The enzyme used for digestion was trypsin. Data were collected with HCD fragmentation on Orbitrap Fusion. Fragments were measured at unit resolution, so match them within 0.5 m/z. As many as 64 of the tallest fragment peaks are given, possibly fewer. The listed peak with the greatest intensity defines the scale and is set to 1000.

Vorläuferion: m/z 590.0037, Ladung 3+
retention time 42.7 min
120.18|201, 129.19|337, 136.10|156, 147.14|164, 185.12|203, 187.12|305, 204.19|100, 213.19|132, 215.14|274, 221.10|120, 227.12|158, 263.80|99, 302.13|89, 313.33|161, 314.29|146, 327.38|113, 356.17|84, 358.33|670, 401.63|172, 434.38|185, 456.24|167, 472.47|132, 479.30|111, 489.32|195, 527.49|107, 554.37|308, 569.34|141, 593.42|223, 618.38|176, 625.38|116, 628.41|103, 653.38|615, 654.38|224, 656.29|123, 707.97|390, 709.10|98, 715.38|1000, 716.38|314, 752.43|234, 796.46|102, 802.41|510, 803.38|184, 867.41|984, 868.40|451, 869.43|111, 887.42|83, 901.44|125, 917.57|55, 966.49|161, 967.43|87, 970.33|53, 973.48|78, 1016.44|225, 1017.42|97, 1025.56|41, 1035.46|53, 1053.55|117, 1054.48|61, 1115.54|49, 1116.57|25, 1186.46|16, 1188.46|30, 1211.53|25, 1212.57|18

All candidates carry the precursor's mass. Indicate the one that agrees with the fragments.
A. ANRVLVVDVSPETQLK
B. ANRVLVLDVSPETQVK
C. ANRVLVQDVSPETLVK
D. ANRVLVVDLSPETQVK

Candidate A. The b and y ions that match come to 20 for A, 7 for B, 7 for C and 11 for D.

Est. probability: 99%
What each peak is:
715.38  y6
867.41  b8
358.33  y6^2
653.38  b6
802.41  y7
868.40  b8+i
716.38  y6+i
554.37  b5
752.43  b7
1016.44  y9
654.38  b6+i
489.32  y4
434.38  b8^2
803.38  y7+i
618.38  y5
147.14  y1
966.49  b9
901.44  y8
221.10  b4^2
1053.55  b10
625.38  a6
327.38  b6^2
527.49  b10^2
1017.42  y9+i
967.43  b9+i
1054.48  b10+i
1035.46  b10-18
1115.54  y10
1025.56  a10
1116.57  y10+i